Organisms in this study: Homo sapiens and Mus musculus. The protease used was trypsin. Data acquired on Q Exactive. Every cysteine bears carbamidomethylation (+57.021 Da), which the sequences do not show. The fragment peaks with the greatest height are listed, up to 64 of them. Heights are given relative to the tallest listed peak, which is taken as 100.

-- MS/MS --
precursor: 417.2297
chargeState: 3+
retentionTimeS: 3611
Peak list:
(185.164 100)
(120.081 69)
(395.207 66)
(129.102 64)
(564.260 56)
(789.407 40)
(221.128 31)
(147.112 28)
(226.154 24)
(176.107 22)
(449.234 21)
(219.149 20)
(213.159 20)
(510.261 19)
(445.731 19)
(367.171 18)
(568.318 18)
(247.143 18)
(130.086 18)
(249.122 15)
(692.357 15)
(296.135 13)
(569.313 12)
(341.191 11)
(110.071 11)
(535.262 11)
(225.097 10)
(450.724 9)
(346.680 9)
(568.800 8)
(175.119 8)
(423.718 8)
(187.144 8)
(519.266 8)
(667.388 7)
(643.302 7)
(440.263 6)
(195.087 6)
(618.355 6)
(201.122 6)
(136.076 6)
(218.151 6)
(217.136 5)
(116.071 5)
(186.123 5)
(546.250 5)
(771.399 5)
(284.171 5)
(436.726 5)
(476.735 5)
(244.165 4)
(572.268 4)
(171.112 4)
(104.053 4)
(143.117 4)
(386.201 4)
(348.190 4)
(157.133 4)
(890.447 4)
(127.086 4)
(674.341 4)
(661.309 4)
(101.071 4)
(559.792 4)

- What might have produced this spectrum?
  LVFTPKDGSSAK [almost certain, 99%]

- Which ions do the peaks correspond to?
  185.164: a2, 120.081: Imm-F, 395.207: y8^2, 129.102: y1-H2O, 564.260: y6, 789.407: y8, 221.128: FT-CO internal, 147.112: y1, 226.154: PK internal, 449.234: y5, 219.149: VF-CO internal, 213.159: b2, 510.261: y10-H2O^2, 445.731: y9^2, 247.143: VF internal, 130.086: y1-NH3, 249.122: FT internal, 692.357: y7, 346.680: y7^2, 568.800: y11^2, 519.266: y10^2, 201.122: y2-NH3, 218.151: y2, 546.250: y6-H2O, 771.399: y8-H2O, 436.726: y9-H2O^2, 572.268: PKDGSS internal, 386.201: y8-H2O^2, 348.190: VFT internal, 890.447: y9, 674.341: y7-H2O, 559.792: y11-H2O^2

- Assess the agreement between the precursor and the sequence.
  Calculated m/z 417.2311 implies an error of -3.3 ppm.

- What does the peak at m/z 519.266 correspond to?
  m/z 519.266 is due to y10^2, that is, the last 10 residues (FTPKDGSSAK), charge 2+.

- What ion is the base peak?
  m/z: 185.164 | Ion: a2 | Description: the first 2 residues (LV), charge 1+, minus CO

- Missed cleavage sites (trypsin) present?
  1, after K6.